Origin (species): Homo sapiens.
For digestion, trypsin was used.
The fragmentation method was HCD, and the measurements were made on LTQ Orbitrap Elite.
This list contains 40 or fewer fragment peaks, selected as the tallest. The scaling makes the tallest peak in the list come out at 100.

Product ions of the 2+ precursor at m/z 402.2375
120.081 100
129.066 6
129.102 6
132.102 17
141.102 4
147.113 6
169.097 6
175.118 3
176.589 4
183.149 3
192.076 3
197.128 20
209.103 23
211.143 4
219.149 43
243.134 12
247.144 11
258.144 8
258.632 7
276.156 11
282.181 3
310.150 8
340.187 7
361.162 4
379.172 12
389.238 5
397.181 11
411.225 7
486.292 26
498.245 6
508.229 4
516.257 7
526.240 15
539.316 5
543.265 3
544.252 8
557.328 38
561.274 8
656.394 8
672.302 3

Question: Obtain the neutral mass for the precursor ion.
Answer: 802.460 Da [(m/z − 1.00728) × 2].

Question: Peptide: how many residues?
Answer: Its length is 7 residues.

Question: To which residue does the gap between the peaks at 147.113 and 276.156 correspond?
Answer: The spacing of 129.043 matches glutamate (E), whose residue mass is 129.043.

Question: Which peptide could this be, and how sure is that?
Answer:
1. FVAPLEK (0.99)

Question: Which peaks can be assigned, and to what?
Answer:
ion	m/z
F immonium	120.081
y1-18	129.102
internal AP-28	141.102
y1	147.113
internal AP	169.097
internal PL-28	183.149
internal PL	211.143
a2	219.149
internal LE	243.134
b2	247.144
y2-18	258.144
y2	276.156
internal APL	282.181
internal PLE	340.187
y3	389.238
internal APLE	411.225
y4	486.292
y5-18	539.316
y5	557.328
y6	656.394

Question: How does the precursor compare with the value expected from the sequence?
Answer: Using the theoretical m/z of 402.2367, one obtains an error of +1.9 ppm.

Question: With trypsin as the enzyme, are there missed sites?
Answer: Zero.